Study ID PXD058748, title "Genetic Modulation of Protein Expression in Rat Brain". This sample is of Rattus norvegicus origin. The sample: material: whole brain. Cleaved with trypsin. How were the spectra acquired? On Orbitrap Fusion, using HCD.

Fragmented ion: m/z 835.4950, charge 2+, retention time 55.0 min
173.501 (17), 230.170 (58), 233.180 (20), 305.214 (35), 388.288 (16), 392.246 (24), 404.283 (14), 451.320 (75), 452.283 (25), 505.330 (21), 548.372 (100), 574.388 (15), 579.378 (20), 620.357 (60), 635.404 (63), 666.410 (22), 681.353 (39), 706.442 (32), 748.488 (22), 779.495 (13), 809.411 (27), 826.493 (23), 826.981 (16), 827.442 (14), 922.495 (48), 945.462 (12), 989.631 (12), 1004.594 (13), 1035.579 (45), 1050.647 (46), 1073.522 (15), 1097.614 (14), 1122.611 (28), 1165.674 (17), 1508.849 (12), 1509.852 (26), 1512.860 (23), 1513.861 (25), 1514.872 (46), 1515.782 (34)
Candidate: (+304.21)-FNDQLISPK(+304.21)
Certainty: very high, 99%
Mods: a TMTpro tag on the N-terminus and a TMTpro tag on K9 | Calculated mass: 1668.9696 Da | Mass error: +3.5 ppm | Matched intensity: 47% | Residues the ladder does not order: N2-D3
Fragment matches: 305.214 -> whole tag | 451.320 -> y1 | 452.283 -> b1 | 548.372 -> y2 | 635.404 -> y3 | 681.353 -> b3 | 748.488 -> y4 | 809.411 -> b4 | 826.493 -> p-H2O^2+ | 826.981 -> p-NH3^2+ | 922.495 -> b5 | 989.631 -> y6 | 1035.579 -> b6 | 1122.611 -> b7